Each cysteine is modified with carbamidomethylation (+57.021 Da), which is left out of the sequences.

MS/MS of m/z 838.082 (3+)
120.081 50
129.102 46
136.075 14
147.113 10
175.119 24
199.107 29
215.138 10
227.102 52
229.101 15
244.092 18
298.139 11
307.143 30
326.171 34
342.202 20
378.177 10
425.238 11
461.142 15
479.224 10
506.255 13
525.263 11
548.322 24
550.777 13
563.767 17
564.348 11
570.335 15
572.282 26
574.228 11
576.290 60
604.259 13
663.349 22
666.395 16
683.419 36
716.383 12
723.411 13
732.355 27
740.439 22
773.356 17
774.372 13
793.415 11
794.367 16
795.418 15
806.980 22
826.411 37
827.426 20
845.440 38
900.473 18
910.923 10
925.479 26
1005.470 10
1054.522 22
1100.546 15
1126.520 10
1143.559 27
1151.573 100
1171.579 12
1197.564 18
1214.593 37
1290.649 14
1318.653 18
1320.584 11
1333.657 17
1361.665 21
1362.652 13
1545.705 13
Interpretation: [Carbamyl]-LREKLGCQDAFPEVYDKICK
Conf.: 0.99
Other candidates: nothing close
Share of listed intensity explained: 68% | Taxon: Homo sapiens | Neutral mass: 2511.224 Da | Stretches of unproven order: L1-K4, Q8-D9, K17-I18
Peaks accounted for: 147.113 -> y1; 307.143 -> y2; 548.322 -> y4; 663.349 -> y5; 826.411 -> y6; 925.479 -> y7; 1054.522 -> y8; 1151.573 -> y9; 576.290 -> y9^2+; 570.335 -> b4; 683.419 -> b5; 740.439 -> b6; 900.473 -> b7; 1143.559 -> b9; 572.282 -> b9^2+; 1214.593 -> b10; 1361.665 -> b11; 666.395 -> b5-17; 723.411 -> b6-17; 506.255 -> b8-17^2+; 1126.520 -> b9-17; 563.767 -> b9-17^2+; 1197.564 -> b10-17; 129.102 -> a1; 1333.657 -> a11; 199.107 -> int PE-28; 227.102 -> int PE; 244.092 -> int QD; 326.171 -> int PEV; 461.142 -> int GCQD; 604.259 -> int PEVYD; 732.355 -> int PEVYDK; 120.081 -> imm. F; 136.075 -> imm. Y

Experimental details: Organism of origin: Homo sapiens. Sample conditions: clinical group: histologically normal; time: fetal; material: testis; extract: basic reversed-phase peptide fractionation; method: basic reversed-phase fractionation, LTQ Orbitrap Elite; fraction: 06. For digestion, trypsin was used. Ions fragmented via HCD.